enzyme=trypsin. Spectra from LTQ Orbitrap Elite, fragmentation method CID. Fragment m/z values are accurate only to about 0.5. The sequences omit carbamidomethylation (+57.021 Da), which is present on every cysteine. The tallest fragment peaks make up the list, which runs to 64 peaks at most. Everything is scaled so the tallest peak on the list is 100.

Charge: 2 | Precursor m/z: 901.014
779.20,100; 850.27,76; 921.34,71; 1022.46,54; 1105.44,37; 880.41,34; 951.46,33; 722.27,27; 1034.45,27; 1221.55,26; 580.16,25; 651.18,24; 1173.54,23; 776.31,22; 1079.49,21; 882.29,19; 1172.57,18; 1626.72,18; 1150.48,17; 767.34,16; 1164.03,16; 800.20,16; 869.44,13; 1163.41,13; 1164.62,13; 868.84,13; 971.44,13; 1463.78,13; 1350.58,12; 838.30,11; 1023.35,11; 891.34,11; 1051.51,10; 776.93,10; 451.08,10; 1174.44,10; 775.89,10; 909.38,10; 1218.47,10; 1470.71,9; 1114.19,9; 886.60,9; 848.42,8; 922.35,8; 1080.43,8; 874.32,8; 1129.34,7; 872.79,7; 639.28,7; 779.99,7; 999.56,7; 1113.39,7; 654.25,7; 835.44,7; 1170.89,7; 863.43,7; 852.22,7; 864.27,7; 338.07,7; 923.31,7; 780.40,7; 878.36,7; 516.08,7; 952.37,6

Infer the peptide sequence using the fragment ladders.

Charge 2+ and m/z 901.014 put the neutral mass of the precursor at 1800.013 Da.

We read the y series from the C-terminus, starting from water plus a proton (19.018):
y2 338.07: +319.05 = a gap that may be R + Y (this step gives no order)
y3 451.08: +113.01 = L/I
y4 580.16: +129.08 = E
y5 651.18: +71.02 = A
y6 722.27: +71.09 = A
y7 779.20: +56.93 = G
y8 850.27: +71.07 = A
y9 921.34: +71.07 = A
y10 1034.45: +113.11 = L/I
y11 1105.44: +70.99 = A
y12 1218.47: +113.03 = L/I
Step from the final y ion to the whole peptide (MH+): 582.55 = a gap that this step does not resolve

b ladder, starting at 1.007 for a proton, read from the N-terminus:
b? 767.34: +766.33 = a gap that this step does not resolve
b? 880.41: +113.07 = L/I
b? 951.46: +71.05 = A
b? 1022.46: +71.00 = A
b? 1079.49: +57.03 = G
b? 1150.48: +70.99 = A
b? 1221.55: +71.07 = A
b? 1350.58: +129.03 = E
b? 1463.78: +113.20 = L/I
b? 1626.72: +162.94 = Y
The last b ion falls 156.29 short of MH+ minus water, which corresponds to R

Result: [582.55 Da]LALAAGAAELYR, incomplete where a mass is shown. I and L are not distinguished.

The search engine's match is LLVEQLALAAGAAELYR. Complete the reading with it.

LLVEQ weighs 582.338, for the gap of 582.55.
Its calculated mass is 1800.015 Da, and the precursor gives 1800.013.

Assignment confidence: 0.99
Peak labels: y2 at 338.07, y3 at 451.08, y4 at 580.16, y5 at 651.18, y6 at 722.27, y7 at 779.20, y8 at 850.27, y9 at 921.34, y10 at 1034.45, y11 at 1105.44, y12 at 1218.47, b7 at 767.34, b8 at 880.41, b9 at 951.46, b10 at 1022.46, b11 at 1079.49, b12 at 1150.48, b13 at 1221.55, b14 at 1350.58, b15 at 1463.78, b16 at 1626.72, y16-H2O 2+ at 835.44, b8-NH3 at 863.43, a11 at 1051.51, y9 isotope at 922.35, b9 isotope at 952.37, b10 isotope at 1023.35, b11 isotope at 1080.43